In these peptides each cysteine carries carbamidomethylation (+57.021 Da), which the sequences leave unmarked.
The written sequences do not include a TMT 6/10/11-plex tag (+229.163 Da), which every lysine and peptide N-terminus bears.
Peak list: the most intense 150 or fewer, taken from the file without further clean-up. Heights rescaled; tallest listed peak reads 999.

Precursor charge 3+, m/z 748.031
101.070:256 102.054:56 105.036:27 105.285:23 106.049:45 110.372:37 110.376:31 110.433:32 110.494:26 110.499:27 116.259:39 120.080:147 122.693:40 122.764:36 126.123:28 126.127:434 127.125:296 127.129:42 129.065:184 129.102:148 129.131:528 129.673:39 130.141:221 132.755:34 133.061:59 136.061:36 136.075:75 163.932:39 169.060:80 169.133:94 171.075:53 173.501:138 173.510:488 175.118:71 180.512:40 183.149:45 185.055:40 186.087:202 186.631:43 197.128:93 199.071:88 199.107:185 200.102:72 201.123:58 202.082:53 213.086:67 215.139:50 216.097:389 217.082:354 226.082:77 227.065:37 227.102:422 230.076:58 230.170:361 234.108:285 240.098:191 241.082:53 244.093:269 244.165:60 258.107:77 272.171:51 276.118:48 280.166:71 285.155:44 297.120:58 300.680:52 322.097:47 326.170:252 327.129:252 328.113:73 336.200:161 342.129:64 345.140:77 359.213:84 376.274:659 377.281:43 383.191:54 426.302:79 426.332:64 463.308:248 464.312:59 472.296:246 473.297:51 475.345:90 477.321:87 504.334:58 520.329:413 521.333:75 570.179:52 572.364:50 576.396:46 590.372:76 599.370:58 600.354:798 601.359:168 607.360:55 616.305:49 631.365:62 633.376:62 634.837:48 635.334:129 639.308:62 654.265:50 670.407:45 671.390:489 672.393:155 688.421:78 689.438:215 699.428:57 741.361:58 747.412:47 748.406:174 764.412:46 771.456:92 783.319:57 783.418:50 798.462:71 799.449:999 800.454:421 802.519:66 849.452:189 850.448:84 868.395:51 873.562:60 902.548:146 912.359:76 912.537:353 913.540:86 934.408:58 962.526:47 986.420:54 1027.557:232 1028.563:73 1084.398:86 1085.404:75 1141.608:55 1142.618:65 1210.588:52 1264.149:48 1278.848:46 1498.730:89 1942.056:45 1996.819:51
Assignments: 799.449 (b5); 600.354 (b3); 129.131 (reporter ion); 671.390 (b4); 126.127 (reporter ion); 800.454 (b5 13C); 216.097 (y2-H2O); 230.170 (intact tag); 217.082 (y2-NH3); 912.537 (b6); 127.125 (reporter ion); 234.108 (y2); 101.070 (Q immonium); 326.170 (int(PEV)); 327.129 (int(NDP)); 472.296 (b2); 1027.557 (b7); 130.141 (reporter ion); 601.359 (b3 13C); 672.393 (b4 13C); 771.456 (a5); 1498.730 (b11); 913.540 (b6 13C); 359.213 (b1); 345.140 (y3-NH3); 1028.563 (b7 13C); 1142.618 (b8 13C); 342.129 (int(DPE)); 639.308 (int(PEVGQQ)); 102.054 (E immonium); 1141.608 (b8); 383.191 (int(PEVG)); 473.297 (b2 13C); 572.364 (a3); 106.049 (y1); 285.155 (int(VGQ)); 127.129 (reporter ion); 126.123 (reporter ion)
Assignment: Q(+0.98)LQAQIDNQNDPEVGQQS [99%]
Mods: deamidation on Q1
Chemical formula: C89[13C]4H149N26[15N]O37
Monoisotopic mass: 2241.0712 Da
Matched intensity: 47%
Backbone bonds with an ion: 11 of 17
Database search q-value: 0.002
Observed mass: 2241.071 Da

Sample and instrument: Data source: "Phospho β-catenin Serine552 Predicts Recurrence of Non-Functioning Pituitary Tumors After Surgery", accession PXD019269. Derived from Homo sapiens. Recorded for this sample: material: pituitary tumour tissue; clinical group: non-functioning pituitary tumour; extract: TiO2 phosphopeptide enrichment; tmt channels: non-invasive/non-recurrent (126), invasive (127, 129), recurrent (130); fraction: bRPLC fraction 10. The sample was digested using trypsin. Mass spectrometer: LTQ Orbitrap. Fragmentation method: HCD.